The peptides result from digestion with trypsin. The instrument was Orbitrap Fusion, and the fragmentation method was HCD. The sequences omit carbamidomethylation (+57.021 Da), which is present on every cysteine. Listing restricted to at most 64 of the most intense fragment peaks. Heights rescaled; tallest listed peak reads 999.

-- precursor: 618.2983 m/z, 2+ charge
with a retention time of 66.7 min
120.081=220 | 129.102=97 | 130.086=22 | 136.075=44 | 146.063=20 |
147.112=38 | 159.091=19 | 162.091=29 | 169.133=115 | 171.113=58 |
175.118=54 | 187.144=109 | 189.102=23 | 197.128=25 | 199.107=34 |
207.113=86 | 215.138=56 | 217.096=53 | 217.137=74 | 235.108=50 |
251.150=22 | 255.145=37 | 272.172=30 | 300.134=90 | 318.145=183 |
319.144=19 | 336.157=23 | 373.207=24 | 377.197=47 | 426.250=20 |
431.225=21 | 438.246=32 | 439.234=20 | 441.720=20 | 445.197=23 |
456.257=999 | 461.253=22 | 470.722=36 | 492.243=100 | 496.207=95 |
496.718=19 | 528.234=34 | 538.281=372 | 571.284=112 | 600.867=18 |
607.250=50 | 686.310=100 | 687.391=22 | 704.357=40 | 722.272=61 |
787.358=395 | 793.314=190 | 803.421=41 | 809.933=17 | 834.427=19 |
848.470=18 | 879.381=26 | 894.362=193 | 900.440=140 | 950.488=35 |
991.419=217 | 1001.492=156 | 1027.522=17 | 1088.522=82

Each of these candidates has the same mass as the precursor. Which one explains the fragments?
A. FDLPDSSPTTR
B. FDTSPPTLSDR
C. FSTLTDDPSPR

Answer: C
Totals of matched b and y ions: 2 for A, 2 for B and 11 for C.

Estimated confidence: very strong
Interpreted peaks: 456.26 y4, 787.36 y7, 120.08 immonium F, 318.15 b3-H2O, 1001.49 y9, 900.44 y8, 571.28 y5, 187.14 internal TL-CO, 686.31 y6, 492.24 y9-H2O++, 207.11 a2, 1088.52 y10, 215.14 internal TL, 175.12 y1, 217.10 b2-H2O, 235.11 b2, 255.15 y2-NH3, 438.25 y4-H2O, 272.17 y2, 197.13 internal TL-H2O, 336.16 b3, 431.23 b4-H2O, 439.23 y4-NH3, 441.72 y8-H2O++
Probably co-isolated: LMPTADDDMAR (2+), giving 377.20 y3, 607.25 y5, 793.31 y7, 894.36 y8, 991.42 y9